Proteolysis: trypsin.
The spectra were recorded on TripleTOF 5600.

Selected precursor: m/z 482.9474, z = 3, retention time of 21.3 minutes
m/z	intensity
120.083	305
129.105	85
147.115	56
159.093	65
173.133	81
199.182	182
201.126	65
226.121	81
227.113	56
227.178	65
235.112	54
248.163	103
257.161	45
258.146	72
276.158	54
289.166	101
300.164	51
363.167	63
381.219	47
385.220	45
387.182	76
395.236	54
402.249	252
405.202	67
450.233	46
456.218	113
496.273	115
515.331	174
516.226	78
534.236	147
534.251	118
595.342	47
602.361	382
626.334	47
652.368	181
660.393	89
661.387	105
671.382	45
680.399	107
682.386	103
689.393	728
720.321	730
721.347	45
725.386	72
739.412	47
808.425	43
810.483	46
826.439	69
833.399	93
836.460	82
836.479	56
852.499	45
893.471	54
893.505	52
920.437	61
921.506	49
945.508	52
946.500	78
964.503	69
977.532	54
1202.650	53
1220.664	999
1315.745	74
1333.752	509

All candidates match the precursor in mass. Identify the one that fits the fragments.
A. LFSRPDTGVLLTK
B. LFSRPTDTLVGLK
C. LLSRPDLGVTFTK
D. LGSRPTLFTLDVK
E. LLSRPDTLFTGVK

Option C, LLSRPDLGVTFTK. Looking at matched b and y ions, we get 3 for A, 2 for B, 12 for C, 4 for D and 7 for E.

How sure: 99%
Marked peaks: 120.083 Imm-F, 147.115 y1, 199.182 a2, 227.178 b2, 248.163 y2, 258.146 GVT internal, 289.166 y5-H2O++, 395.236 y3, 456.218 SRPD internal, 496.273 y4, 595.342 y5, 652.368 y6, 682.386 b6, 852.499 b8, 977.532 y9, 1202.650 y11-H2O, 1220.664 y11, 1315.745 y12-H2O, 1333.752 y12